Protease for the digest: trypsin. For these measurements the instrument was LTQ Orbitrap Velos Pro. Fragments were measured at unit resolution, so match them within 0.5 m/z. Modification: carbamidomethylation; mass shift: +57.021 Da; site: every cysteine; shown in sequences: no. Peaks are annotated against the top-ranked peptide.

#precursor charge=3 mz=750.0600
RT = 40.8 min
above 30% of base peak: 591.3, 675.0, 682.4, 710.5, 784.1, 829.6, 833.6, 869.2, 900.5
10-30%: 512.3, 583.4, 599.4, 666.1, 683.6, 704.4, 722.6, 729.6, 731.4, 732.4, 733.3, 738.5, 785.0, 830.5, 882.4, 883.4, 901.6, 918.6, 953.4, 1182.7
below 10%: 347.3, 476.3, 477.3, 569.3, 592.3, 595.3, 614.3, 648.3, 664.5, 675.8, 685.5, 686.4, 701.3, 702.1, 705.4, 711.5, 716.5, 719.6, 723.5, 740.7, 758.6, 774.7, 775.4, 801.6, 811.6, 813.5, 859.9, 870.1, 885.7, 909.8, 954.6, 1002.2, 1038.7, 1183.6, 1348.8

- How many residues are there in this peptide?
  The peptide is 22 residues long.

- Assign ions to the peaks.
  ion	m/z
y3	347.3
y4	476.3
y5	591.3
y7	882.4
y8	953.4
y10^2+	569.3
y13^2+	675.0
y14^2+	710.5
y15^2+	784.1
y16^2+	833.6
y17^2+	869.2
y18^2+	918.6
b5	512.3
b6	583.4
b7	682.4
b9	900.5
b13	1182.7
b14^2+	648.3
b20^2+	1002.2
b17^2+ or b8	829.6
y5 iso1	592.3
b7 iso1	683.6
y7 iso1	883.4
b9 iso1	901.6
y8 iso1	954.6
b13 iso1	1183.6

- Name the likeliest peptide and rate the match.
  * LADLVAVFAPGGALAQYDETAR (confidence 99%)

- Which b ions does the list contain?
  b5, b6, b7, b9, b13, b14 and b20.